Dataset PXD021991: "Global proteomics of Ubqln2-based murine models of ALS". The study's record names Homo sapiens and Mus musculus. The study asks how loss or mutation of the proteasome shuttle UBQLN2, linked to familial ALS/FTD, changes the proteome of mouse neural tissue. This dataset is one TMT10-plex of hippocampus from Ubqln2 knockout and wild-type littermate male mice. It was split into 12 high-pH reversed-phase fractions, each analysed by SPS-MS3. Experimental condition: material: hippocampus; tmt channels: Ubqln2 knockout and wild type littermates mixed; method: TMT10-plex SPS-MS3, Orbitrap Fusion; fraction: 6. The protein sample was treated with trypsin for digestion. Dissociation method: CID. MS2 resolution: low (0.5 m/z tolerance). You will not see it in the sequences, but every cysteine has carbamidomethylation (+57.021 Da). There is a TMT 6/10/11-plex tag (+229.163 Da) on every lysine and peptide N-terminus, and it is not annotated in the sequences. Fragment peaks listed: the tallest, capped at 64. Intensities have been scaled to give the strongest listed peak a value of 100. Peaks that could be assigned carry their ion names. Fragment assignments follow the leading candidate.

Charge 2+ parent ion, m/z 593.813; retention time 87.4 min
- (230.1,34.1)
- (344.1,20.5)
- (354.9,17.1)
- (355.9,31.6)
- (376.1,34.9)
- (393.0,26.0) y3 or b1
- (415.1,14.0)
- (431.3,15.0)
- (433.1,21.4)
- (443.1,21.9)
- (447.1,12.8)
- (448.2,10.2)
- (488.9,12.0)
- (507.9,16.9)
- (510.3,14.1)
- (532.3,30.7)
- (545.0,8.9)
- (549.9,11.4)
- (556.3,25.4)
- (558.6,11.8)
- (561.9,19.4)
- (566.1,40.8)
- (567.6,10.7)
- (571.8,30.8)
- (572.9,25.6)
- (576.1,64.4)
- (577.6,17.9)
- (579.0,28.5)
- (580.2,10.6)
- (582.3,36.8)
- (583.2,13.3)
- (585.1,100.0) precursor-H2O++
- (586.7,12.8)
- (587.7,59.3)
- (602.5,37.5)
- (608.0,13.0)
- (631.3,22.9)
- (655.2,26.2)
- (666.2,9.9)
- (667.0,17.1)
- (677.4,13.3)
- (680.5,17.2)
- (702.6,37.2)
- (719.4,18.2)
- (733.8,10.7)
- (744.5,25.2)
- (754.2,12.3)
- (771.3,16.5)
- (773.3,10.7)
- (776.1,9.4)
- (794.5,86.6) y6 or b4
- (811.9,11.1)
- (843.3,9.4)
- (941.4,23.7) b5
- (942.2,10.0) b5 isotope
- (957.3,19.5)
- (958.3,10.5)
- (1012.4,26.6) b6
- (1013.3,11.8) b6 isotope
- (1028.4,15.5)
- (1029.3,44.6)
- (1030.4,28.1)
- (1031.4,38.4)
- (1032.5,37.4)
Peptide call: YWTNFAR
Match probability: 98%
Calculated monoisotopic mass: 1185.6134 Da; Stretches of unproven order: Y1-F5